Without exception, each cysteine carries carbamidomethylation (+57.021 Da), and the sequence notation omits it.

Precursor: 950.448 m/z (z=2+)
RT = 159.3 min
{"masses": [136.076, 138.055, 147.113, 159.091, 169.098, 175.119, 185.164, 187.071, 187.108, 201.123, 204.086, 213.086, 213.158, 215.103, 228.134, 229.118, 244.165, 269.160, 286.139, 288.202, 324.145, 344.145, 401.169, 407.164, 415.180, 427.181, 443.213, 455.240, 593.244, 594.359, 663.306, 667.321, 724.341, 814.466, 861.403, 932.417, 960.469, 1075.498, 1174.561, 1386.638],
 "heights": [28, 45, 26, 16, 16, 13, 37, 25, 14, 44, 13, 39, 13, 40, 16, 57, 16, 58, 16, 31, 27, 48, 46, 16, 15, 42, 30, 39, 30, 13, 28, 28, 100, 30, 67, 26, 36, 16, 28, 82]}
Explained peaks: 724.341 (y6); 1386.638 (y12); 861.403 (y7); 269.160 (y2); 229.118 (internal-DI); 344.145 (internal-DID); 201.123 (internal-DI-CO); 427.181 (internal-PDVD); 215.103 (b2); 213.086 (internal-PD); 455.240 (y3); 960.469 (y8); 443.213 (b4); 667.321 (y5); 663.306 (internal-PDVDVH); 1174.561 (y10); 324.145 (internal-WH); 187.071 (internal-DA); 169.098 (internal-AP); 159.091 (imm W); 1075.498 (y9); 415.180 (internal-DIDA); 187.108 (a2)
First choice: VDIDAPDVDVHGPDWHL - firm
Modifications: none | Molecular formula: C85H122N22O28 | Cleavages seen: 11 of 16 | Protein match: Neuroblast differentiation-associated protein AHNAK (AHNAK, Q09666) | Protein's organism: Homo sapiens | Neutral mass: 1898.881 Da

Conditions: The origin of the sample is Homo sapiens. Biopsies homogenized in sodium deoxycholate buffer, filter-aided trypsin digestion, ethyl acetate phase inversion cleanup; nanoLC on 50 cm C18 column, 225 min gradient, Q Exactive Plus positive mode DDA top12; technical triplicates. Sample details: material: colon mucosa biopsy; clinical group: rheumatoid arthritis, gastrointestinal healthy; method: label-free LC-MS/MS, Q Exactive Plus, positive DDA. Fragmentation was done with HCD.